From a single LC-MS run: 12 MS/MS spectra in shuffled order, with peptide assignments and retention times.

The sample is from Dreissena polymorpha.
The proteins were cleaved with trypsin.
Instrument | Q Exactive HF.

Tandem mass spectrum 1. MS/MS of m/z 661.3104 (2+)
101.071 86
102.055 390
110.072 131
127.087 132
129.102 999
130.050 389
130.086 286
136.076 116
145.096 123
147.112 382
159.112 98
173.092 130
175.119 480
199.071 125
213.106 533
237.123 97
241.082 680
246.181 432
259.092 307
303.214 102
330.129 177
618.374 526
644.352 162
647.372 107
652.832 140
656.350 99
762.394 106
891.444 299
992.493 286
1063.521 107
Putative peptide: [+42.0106]-SEATEDAKSDVK
ID confidence: 0.99
Fragment ions: a1 102.055 | y1-H2O 129.102 | b1 130.050 | y1-NH3 130.086 | internal-AT-CO 145.096 | y1 147.112 | internal-AT 173.092 | b2-H2O 241.082 | y2 246.181 | b2 259.092 | b3 330.129 | y6 647.372 | y7 762.394 | y8 891.444 | y9 992.493 | y10 1063.521
Elution time: 22.8 minutes

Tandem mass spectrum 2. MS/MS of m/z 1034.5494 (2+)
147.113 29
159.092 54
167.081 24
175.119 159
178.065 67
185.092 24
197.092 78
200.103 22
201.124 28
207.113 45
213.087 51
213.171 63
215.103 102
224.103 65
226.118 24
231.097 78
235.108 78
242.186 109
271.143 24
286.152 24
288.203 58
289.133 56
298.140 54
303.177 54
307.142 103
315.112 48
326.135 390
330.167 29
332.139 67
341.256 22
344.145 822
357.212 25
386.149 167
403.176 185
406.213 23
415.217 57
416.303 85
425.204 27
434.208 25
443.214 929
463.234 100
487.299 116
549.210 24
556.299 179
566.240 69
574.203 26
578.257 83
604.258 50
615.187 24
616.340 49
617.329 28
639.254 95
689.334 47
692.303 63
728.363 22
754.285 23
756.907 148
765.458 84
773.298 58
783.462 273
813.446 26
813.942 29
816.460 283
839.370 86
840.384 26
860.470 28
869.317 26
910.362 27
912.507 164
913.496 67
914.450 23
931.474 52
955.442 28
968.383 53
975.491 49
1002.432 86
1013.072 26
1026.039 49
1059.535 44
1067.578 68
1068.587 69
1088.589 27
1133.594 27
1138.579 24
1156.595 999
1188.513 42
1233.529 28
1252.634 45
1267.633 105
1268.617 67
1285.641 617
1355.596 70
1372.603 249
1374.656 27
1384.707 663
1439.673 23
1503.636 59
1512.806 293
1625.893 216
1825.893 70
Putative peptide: [+42.0106]-ATEVLKVEPQDSIEALQR
ID confidence: 0.99
Fragment ions: y1 175.119 | b2-H2O 197.092 | internal-SI 201.124 | internal-TE-H2O 213.087 | b2 215.103 | internal-PQ 226.118 | internal-TE 231.097 | internal-LK 242.186 | y2-NH3 286.152 | y2 303.177 | b3-H2O 326.135 | internal-TEV 330.167 | internal-VLK 341.256 | b3 344.145 | internal-KVE 357.212 | a4 415.217 | b4-H2O 425.204 | b4 443.214 | y4 487.299 | b5 556.299 | y5 616.340 | y13++ 756.907 | b7-H2O 765.458 | b7 783.462 | y14++ 813.446 | y14++ isotope 813.942 | y7 816.460 | b8 912.507 | y8-NH3 914.450 | precursor-NH3++ 1026.039 | y9 1059.535 | y10-H2O 1138.579 | y10 1156.595 | b11 1252.634 | y11-H2O 1267.633 | y11-NH3 1268.617 | y11 1285.641 | y12 1384.707 | y13 1512.806 | y14 1625.893
Elution time: 74.7 minutes

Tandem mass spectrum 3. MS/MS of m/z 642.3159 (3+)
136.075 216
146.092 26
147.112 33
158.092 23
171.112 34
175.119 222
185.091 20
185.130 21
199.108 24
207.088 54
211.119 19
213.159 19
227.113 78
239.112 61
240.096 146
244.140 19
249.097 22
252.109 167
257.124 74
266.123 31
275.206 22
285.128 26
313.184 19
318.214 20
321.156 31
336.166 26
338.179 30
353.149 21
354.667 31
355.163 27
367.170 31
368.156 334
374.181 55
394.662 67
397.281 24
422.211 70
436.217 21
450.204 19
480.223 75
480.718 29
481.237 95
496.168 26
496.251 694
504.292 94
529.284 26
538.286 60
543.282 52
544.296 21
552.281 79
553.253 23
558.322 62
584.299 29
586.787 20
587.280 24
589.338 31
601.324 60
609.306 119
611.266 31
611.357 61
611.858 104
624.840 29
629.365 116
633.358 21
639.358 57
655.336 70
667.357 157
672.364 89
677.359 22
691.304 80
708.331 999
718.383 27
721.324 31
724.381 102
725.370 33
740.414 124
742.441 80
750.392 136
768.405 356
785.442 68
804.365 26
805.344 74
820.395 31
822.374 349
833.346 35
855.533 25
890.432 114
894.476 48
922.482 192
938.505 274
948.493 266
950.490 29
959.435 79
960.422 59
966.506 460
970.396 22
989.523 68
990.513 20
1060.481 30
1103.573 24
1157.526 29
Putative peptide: SRFIYTPTHNPDGTYR
ID confidence: 0.99
Fragment ions: imm(Y) 136.075 | y1-NH3 158.092 | internal-TP-CO 171.112 | y1 175.119 | internal-TP 199.108 | internal-TH-CO 211.119 | b2-NH3 227.113 | internal-TH 239.112 | b2 244.140 | internal-HN 252.109 | y2-NH3 321.156 | internal-PTH 336.166 | y2 338.179 | y6++ 354.667 | b3-NH3 374.181 | y8++ 480.223 | y4 496.251 | b4 504.292 | b9-H2O++ 543.282 | b9++ 552.281 | b10++ 609.306 | a5 639.358 | b5 667.357 | y6-NH3 691.304 | y6 708.331 | a6 740.414 | b6-H2O 750.392 | b6 768.405 | y7-H2O 804.365 | y7-NH3 805.344 | y7 822.374 | a8 938.505 | b8-H2O 948.493 | y8 959.435 | b8 966.506 | y9 1060.481 | b9 1103.573 | y10 1157.526
Elution time: 34.7 minutes

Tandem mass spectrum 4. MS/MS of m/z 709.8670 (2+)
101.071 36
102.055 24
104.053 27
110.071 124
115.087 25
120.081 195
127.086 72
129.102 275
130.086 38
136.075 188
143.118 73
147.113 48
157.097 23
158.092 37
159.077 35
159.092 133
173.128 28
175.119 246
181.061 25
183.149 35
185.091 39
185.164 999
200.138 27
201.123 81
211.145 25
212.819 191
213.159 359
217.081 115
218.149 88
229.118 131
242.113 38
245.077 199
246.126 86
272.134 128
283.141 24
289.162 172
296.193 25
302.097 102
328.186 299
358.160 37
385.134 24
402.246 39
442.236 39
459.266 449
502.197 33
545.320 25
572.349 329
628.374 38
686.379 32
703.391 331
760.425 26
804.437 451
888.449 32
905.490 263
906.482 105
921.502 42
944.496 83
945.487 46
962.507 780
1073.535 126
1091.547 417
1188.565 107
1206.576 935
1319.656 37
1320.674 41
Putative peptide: VLDEGTTMLGINR
ID confidence: 0.99
Fragment ions: imm(E) 102.055 | imm(M) 104.053 | y1-NH3 158.092 | internal-GT 159.077 | y1 175.119 | a2 185.164 | internal-LD-CO 201.123 | b2 213.159 | internal-DE-CO 217.081 | internal-LD 229.118 | internal-DE 245.077 | y2-NH3 272.134 | y2 289.162 | internal-DEG 302.097 | b3 328.186 | internal-LDE 358.160 | y3 402.246 | y4-NH3 442.236 | y4 459.266 | y5 572.349 | y6 703.391 | y7 804.437 | y8 905.490 | y9-H2O 944.496 | y9-NH3 945.487 | y9 962.507 | y10-H2O 1073.535 | y10 1091.547 | y11-H2O 1188.565 | y11 1206.576 | y12 1319.656
Elution time: 59.9 minutes

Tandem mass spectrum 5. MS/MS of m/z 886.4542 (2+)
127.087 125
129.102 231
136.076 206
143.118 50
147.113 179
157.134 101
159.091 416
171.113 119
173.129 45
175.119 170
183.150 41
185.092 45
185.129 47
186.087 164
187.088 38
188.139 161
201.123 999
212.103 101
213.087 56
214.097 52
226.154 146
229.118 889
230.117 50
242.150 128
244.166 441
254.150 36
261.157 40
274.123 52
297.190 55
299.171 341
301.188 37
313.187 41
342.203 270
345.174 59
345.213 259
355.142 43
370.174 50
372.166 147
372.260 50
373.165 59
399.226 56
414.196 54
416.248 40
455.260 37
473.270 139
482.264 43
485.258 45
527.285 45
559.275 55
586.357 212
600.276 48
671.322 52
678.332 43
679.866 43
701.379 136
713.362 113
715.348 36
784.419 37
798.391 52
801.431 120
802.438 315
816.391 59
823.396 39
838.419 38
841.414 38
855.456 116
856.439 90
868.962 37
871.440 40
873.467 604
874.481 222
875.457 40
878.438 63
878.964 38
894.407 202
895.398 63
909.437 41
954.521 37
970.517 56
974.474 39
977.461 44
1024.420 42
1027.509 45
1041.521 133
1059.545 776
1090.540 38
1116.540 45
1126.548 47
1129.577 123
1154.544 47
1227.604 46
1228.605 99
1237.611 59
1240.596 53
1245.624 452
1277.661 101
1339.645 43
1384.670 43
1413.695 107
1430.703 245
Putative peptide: DIIGQWWATDLQTPK
ID confidence: 0.99
Fragment ions: y1-H2O 129.102 | internal-IG-CO 143.118 | y1 147.113 | imm(W) 159.091 | internal-IG 171.113 | internal-GQ 186.087 | a2 201.123 | y2-H2O 226.154 | b2 229.118 | internal-LQ 242.150 | y2 244.166 | internal-IGQ 299.171 | b3 342.203 | internal-WW-CO 345.174 | y3 345.213 | internal-GQW 372.166 | internal-WW 373.165 | b4 399.226 | y4-H2O 455.260 | y4 473.270 | b5 527.285 | y5 586.357 | y6 701.379 | b6 713.362 | y7-H2O 784.419 | y7 802.438 | y8-H2O 855.456 | y8-NH3 856.439 | y8 873.467 | y9 1059.545 | y10-H2O 1227.604 | y10-NH3 1228.605 | y10 1245.624 | y12 1430.703
Elution time: 83.1 minutes

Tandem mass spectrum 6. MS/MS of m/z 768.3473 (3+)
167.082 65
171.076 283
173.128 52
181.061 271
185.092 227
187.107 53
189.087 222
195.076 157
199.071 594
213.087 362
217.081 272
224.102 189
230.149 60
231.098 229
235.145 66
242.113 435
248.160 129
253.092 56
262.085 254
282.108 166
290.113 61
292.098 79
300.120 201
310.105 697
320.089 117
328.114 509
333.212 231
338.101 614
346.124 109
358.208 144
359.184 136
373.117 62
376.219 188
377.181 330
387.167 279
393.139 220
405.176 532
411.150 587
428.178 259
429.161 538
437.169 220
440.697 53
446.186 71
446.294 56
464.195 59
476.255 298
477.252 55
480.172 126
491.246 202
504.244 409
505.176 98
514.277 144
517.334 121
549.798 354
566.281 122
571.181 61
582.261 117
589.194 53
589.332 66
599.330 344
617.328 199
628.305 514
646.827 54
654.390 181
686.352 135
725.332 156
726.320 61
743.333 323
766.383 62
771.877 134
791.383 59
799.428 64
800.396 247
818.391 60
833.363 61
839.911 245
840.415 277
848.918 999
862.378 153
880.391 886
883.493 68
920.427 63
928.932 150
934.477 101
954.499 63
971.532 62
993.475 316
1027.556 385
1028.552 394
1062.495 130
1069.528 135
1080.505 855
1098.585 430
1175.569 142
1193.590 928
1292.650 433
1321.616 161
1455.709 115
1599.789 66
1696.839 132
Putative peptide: ESETC[+57.0215]PGSYVLSIHDHDQTK
ID confidence: 0.99
Fragment ions: a2 189.087 | b2-H2O 199.071 | internal-ET-H2O 213.087 | b2 217.081 | internal-PGS-H2O 224.102 | y2-H2O 230.149 | internal-ET 231.098 | internal-PGS 242.113 | y2 248.160 | internal-HD 253.092 | internal-TC[+57.0215] 262.085 | b3-H2O 328.114 | b3 346.124 | y3-H2O 358.208 | y3 376.219 | internal-PGSY 405.176 | b4-H2O 429.161 | y7++ 440.697 | y4 491.246 | internal-PGSYV 504.244 | internal-HDHD 505.176 | b5-H2O 589.194 | internal-PGSYVL 617.328 | y5 628.305 | y11++ 646.827 | y6-H2O 725.332 | y6 743.333 | y13++ 771.877 | y14-H2O++ 791.383 | y14++ 800.396 | y15-H2O++ 839.911 | y15-NH3++ 840.415 | y15++ 848.918 | y7-H2O 862.378 | y7 880.391 | y16-NH3++ 920.427 | y16++ 928.932 | y8 993.475 | y9-H2O 1062.495 | y9 1080.505 | y10-H2O 1175.569 | y10 1193.590 | y11 1292.650 | y12 1455.709 | y14 1599.789 | y15 1696.839
Elution time: 42.1 minutes

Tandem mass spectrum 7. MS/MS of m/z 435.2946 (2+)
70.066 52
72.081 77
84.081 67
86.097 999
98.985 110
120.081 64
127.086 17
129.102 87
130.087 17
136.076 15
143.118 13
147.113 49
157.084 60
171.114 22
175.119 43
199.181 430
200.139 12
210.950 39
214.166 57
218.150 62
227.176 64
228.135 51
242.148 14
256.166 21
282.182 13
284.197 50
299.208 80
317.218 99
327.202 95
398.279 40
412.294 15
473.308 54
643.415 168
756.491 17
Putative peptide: LLGLGVVAK
ID confidence: 0.99
Fragment ions: imm(V) 72.081 | imm(K-NH3) 84.081 | imm(L/I) 86.097 | y1-H2O 129.102 | y1-NH3 130.087 | internal-LG-CO 143.118 | y1 147.113 | internal-LG 171.114 | a2 199.181 | y2-H2O 200.139 | y2 218.150 | b2 227.176 | internal-GLG 228.135 | internal-GVV 256.166 | b3 284.197 | y3-H2O 299.208 | y3 317.218 | internal-GLGV 327.202 | y4-H2O 398.279 | y5 473.308 | y7 643.415 | y8 756.491
Elution time: 59.4 minutes

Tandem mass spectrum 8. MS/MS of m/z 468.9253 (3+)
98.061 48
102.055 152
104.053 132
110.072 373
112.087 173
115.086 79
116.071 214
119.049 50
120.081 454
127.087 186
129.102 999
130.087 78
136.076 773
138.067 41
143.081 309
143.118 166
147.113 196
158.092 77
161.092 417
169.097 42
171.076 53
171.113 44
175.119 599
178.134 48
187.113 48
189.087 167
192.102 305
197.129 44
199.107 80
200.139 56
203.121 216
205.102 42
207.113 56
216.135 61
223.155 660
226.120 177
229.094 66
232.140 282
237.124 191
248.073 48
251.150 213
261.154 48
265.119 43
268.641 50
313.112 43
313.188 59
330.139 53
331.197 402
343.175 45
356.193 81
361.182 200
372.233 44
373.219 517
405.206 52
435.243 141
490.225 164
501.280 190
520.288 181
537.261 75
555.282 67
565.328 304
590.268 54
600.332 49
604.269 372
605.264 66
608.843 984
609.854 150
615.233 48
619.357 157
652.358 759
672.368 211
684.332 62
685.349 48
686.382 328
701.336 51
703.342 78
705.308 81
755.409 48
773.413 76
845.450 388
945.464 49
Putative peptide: TSSKRPEVFPTR
ID confidence: 0.99
Fragment ions: imm(E) 102.055 | imm(R-NH3) 112.087 | imm(F) 120.081 | y1-NH3 158.092 | a2 161.092 | b2-H2O 171.076 | y1 175.119 | y3++ 187.113 | b2 189.087 | y3-NH3 356.193 | internal-SKR 372.233 | y3 373.219 | y11+++ 435.243 | y8++ 501.280 | y4 520.288 | y9++ 565.328 | y10-NH3++ 600.332 | y10++ 608.843 | y5 619.357 | y11++ 652.358 | y7 845.450
Elution time: 20.9 minutes

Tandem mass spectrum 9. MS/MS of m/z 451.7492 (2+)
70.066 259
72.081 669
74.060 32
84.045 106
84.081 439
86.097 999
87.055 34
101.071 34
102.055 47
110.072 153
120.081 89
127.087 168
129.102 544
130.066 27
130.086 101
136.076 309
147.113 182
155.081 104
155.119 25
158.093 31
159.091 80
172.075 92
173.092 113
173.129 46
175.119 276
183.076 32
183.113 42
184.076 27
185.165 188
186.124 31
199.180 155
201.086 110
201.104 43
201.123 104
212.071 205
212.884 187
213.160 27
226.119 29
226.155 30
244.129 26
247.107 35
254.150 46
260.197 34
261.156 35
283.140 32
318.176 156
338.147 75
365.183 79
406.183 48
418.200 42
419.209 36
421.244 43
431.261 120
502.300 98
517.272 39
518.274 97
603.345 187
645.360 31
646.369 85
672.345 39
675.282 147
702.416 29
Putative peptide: EAVTALGNK
ID confidence: 0.99
Fragment ions: imm(V) 72.081 | imm(T) 74.060 | imm(E-H2O) 84.045 | imm(K-NH3) 84.081 | imm(L/I) 86.097 | imm(N) 87.055 | a1 102.055 | y1-H2O 129.102 | y1-NH3 130.086 | y1 147.113 | a2 173.092 | b2-H2O 183.076 | b2 201.086 | y2-NH3 244.129 | y2 261.156 | y3 318.176 | y4 431.261 | y5 502.300 | y6 603.345 | y7 702.416
Elution time: 25.5 minutes

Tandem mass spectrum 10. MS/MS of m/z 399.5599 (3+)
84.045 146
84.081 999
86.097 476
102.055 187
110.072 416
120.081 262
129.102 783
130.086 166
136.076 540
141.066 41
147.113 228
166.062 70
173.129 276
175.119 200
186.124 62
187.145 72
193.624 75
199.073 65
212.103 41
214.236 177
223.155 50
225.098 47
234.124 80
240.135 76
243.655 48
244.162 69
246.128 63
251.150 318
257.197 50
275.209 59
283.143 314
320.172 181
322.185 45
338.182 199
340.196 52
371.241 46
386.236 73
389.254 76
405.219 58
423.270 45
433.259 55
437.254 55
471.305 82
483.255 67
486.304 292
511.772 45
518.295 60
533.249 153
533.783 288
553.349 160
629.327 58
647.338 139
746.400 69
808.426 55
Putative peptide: LHSIVEDQKK
ID confidence: 0.99
Fragment ions: imm(E-H2O) 84.045 | imm(K-NH3) 84.081 | imm(L/I) 86.097 | imm(E) 102.055 | imm(H) 110.072 | y1-H2O 129.102 | y1-NH3 130.086 | y1 147.113 | y3-NH3++ 193.624 | a2 223.155 | b2 251.150 | y2-H2O 257.197 | y2 275.209 | b3-H2O 320.172 | b3 338.182 | b6++ 340.196 | y3-NH3 386.236 | b4-H2O 433.259 | internal-HSIV 437.254 | y4 518.295 | y9-NH3++ 533.783 | y5-H2O 629.327 | y5 647.338 | y6 746.400
Elution time: 14.3 minutes

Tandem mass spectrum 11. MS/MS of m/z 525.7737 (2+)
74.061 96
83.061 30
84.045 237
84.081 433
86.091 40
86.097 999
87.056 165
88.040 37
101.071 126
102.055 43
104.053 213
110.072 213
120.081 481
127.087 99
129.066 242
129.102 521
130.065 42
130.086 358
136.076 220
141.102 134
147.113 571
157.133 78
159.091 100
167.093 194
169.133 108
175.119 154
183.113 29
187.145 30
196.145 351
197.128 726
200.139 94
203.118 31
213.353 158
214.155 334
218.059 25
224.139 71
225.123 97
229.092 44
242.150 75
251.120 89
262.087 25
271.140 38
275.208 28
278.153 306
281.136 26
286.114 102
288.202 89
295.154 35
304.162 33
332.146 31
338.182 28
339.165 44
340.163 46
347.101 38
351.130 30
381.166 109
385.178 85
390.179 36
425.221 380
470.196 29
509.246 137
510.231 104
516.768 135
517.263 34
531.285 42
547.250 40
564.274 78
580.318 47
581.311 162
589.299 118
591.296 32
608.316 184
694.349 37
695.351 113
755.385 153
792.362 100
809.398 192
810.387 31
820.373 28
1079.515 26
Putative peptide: QINNGVFMK
ID confidence: 0.99
Fragment ions: imm(Q-NH3) 84.045 | imm(K-NH3) 84.081 | imm(L/I) 86.097 | imm(N) 87.056 | a1 101.071 | imm(M) 104.053 | imm(F) 120.081 | y1-H2O 129.102 | y1-NH3 130.086 | y1 147.113 | a2 214.155 | b2-H2O 224.139 | b2-NH3 225.123 | internal-NN 229.092 | b2 242.150 | internal-NGV 271.140 | y2 278.153 | internal-NNG 286.114 | b3-H2O 338.182 | b3-NH3 339.165 | y3 425.221 | b5-H2O 509.246 | b5-NH3 510.231 | precursor-H2O++ 516.768 | precursor-NH3++ 517.263 | y5 581.311 | b6-H2O 608.316 | y6 695.351 | b7-H2O 755.385 | y7 809.398
Elution time: 40.8 minutes

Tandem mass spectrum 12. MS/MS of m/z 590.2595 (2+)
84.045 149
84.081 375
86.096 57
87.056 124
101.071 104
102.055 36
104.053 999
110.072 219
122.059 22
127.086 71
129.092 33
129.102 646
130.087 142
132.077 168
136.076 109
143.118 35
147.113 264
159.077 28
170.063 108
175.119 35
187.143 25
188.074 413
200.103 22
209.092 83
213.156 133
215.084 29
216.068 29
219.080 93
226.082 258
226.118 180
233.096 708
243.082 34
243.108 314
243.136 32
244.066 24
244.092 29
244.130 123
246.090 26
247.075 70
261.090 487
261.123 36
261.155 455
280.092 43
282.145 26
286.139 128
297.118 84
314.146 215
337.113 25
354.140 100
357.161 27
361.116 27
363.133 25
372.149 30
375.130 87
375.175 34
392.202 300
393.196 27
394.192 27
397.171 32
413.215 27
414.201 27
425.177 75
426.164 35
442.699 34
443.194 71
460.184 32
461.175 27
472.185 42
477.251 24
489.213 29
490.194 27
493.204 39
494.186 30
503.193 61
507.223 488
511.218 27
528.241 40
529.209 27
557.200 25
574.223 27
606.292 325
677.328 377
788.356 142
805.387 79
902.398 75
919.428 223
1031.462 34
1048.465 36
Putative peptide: MENQAVDMNK
ID confidence: 0.99
Fragment ions: imm(E-H2O) 84.045 | imm(K-NH3) 84.081 | imm(N) 87.056 | imm(Q) 101.071 | imm(E) 102.055 | imm(M) 104.053 | y1-H2O 129.102 | y1-NH3 130.087 | y1 147.113 | internal-QA 200.103 | internal-DM-CO 219.080 | internal-EN-H2O 226.082 | a2 233.096 | b2-H2O 243.082 | internal-NQ 243.108 | internal-EN 244.092 | y2-NH3 244.130 | internal-MN 246.090 | internal-DM 247.075 | b2 261.090 | y2 261.155 | internal-AVD 286.139 | internal-NQA 314.146 | internal-ENQ-H2O 354.140 | internal-DMN 361.116 | internal-ENQ 372.149 | b3 375.130 | y7-H2O++ 394.192 | internal-NQAV 413.215 | internal-QAVD 414.201 | internal-VDMN 460.184 | y4-H2O 489.213 | y4-NH3 490.194 | b4 503.193 | y4 507.223 | b5-NH3 557.200 | b5 574.223 | y5 606.292 | y6 677.328 | y7-NH3 788.356 | y7 805.387 | y8-NH3 902.398 | y8 919.428 | y9 1048.465
Elution time: 23.9 minutes